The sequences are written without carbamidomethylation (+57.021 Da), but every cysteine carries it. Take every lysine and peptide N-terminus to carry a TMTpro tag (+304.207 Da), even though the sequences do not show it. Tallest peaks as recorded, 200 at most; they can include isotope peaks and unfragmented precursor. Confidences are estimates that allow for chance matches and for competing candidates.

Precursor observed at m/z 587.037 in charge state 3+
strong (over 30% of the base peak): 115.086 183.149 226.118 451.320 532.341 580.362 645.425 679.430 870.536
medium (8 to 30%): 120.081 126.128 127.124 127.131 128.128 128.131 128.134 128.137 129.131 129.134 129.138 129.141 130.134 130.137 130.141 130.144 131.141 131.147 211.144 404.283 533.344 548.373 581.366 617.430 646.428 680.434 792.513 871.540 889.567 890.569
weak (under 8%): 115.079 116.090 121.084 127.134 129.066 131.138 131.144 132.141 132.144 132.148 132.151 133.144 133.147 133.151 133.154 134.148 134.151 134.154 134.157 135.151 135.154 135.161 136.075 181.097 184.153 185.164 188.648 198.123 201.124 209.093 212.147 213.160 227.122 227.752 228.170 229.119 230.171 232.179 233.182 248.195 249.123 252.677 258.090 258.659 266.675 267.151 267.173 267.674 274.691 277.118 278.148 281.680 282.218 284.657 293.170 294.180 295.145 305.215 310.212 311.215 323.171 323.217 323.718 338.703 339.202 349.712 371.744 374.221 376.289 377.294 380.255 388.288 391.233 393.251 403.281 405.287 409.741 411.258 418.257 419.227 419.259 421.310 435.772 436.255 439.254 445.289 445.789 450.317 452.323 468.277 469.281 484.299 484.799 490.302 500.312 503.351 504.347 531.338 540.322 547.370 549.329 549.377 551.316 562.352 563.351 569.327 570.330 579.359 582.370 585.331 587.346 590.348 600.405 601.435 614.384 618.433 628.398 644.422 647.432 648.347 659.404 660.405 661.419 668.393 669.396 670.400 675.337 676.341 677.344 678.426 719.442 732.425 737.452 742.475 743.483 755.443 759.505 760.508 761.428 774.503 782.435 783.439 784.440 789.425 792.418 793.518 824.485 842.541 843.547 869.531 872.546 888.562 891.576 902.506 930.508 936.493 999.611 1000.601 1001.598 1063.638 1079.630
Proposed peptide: VQLPQPLVEK
Conf.: 99%
Backbone bonds with an ion: 9 of 9 | Protein: Serine/threonine-protein kinase WNK2 (WNK2, Q9Y3S1) | Position in protein: 1653-1662 | Taxon: Homo sapiens
Ions assigned:
645.425  b3
532.341  b2
580.362  y2
679.430  y3
226.118  PQ internal
183.149  LP-28 internal
451.320  y1
870.536  b5
404.283  b1
889.567  y5
211.144  LP internal
646.428  b3 iso1
617.430  a3
130.134  reporter ion
128.128  reporter ion
130.141  reporter ion
127.131  reporter ion
533.344  b2 iso1
128.134  reporter ion
130.144  reporter ion
129.131  reporter ion
127.124  reporter ion
871.540  b5 iso1
129.141  reporter ion
129.138  reporter ion
131.141  reporter ion
130.137  reporter ion
792.513  y4
131.147  reporter ion
129.134  reporter ion
128.137  reporter ion
128.131  reporter ion
680.434  y3 iso1
581.366  y2 iso1
890.569  y5 iso1
126.128  reporter ion
305.215  intact tag
198.123  PQ-28 internal
135.151  reporter ion
562.352  y2-18
842.541  a5
376.289  a1
127.134  reporter ion
134.148  reporter ion
504.347  a2
310.212  PLV internal
132.141  reporter ion
133.144  reporter ion
445.289  y5^2
132.148  reporter ion
132.144  reporter ion
452.323  y1 iso1
131.138  reporter ion
134.154  reporter ion
618.433  a3 iso1
133.147  reporter ion
131.144  reporter ion
793.518  y4 iso1
133.151  reporter ion
134.151  reporter ion
133.154  reporter ion
132.151  reporter ion
1000.601  y6-17
742.475  b4
227.122  PQ internal iso1
185.164  LV-28 internal
405.287  b1 iso1
135.154  reporter ion
135.161  reporter ion
134.157  reporter ion
184.153  LP-28 internal iso1
843.547  a5 iso1
212.147  LP internal iso1
439.254  PLVE internal
445.789  y5^2 iso1
339.202  QLP internal
628.398  b3-17
213.160  LV internal
647.432  b3 iso2
229.119  VE internal
201.124  VE-28 internal
281.680  y2-18^2
872.546  b5 iso2
661.419  y3-18
323.171  PQP internal
436.255  LPQP internal
563.351  y2-18 iso1
614.384  y8^2
500.312  y6-18^2
1001.598  y6-17 iso1
743.483  b4 iso1
1063.638  b7-17
549.329  y7-17^2
891.576  y5 iso2
999.611  y6-18
377.294  a1 iso1
311.215  PLV internal iso1
774.503  y4-18
582.370  y2 iso2

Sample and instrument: The analysed material came from Homo sapiens. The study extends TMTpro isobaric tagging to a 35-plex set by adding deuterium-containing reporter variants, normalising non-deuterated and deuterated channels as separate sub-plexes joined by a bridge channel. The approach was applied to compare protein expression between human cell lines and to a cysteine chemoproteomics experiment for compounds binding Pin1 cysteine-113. Conditions of this sample: material: cells. The proteins had been digested by trypsin. Fragmentation was carried out by HCD.